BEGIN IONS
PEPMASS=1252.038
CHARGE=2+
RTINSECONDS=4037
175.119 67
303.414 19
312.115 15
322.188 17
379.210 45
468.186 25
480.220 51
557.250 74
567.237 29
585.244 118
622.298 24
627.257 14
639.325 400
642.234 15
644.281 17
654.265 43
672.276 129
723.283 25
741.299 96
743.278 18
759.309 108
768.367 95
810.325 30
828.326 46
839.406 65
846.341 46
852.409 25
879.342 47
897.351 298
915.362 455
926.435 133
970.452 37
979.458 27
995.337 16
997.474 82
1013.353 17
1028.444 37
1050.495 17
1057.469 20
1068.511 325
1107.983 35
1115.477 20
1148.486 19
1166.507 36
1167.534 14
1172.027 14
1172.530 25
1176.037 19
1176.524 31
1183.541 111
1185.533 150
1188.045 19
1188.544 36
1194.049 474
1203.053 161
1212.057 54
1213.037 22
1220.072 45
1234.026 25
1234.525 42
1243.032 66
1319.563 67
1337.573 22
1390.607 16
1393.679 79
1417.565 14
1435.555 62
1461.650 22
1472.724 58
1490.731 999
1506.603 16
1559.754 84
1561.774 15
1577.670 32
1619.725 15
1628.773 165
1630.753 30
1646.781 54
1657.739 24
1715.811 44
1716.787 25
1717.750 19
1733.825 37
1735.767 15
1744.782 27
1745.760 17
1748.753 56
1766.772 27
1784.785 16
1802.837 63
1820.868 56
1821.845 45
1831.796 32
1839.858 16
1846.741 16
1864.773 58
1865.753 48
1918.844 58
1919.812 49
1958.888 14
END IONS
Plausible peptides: {"TATC(+71.04)HSSSS(+79.97)PPIDAASAEPYGFR": 0.99}
Chemical formula: C103H156N29O40PS; Intensity explained: 65%; Species: Homo sapiens; Observed mass: 2502.061 Da; Residues whose order the peaks leave open: T1-T3, P11-I12, P19-Y20
Fragment assignments:
y1+	175.119
y2+	322.188
y3+	379.210
y5+	639.325
y6+	768.367
y7+	839.406
y8+	926.435
y9+	997.474
y10+	1068.511
y11+	1183.541
y13+	1393.679
y14+	1490.731
y15+	1657.739
y16+	1744.782
y17+	1831.796
y18+	1918.844
y19++	1028.444
y20++	1115.477
b5+	585.244
b6+	672.276
b7+	759.309
b8+	846.341
b9+	1013.353
b13+	1435.555
b14+	1506.603
y5-NH3+	622.298
y9-H2O+	979.458
y10-H2O+	1050.495
y11-NH3+	1166.507
y14-H2O+	1472.724
y15-H3PO4+	1559.754
y16-H3PO4+	1646.781
y17-H3PO4+	1733.825
y18-H3PO4+	1820.868
b5-H2O+	567.237
b6-H2O+	654.265
b7-H2O+	741.299
b8-H2O+	828.326
b9-H3PO4+	915.362
b9-H2O+	995.337
b13-H3PO4+	1337.573
b13-H2O+	1417.565
b18-H3PO4+	1766.772
b18-H2O+	1846.741
a5+	557.250
a6+	644.281
precursor-H3PO4++	1203.053
precursor-H2O++	1243.032
int C(+71.04)H	312.115

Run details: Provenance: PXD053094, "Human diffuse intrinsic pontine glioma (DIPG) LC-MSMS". The sample material stems from Homo sapiens. Experimental condition: material: anti-Flag immunoprecipitate from whole-cell lysate; extract: Flag affinity pull-down, SDS-PAGE gel bands. The peptides result from digestion with trypsin. Instrument: Q Exactive HF, HCD.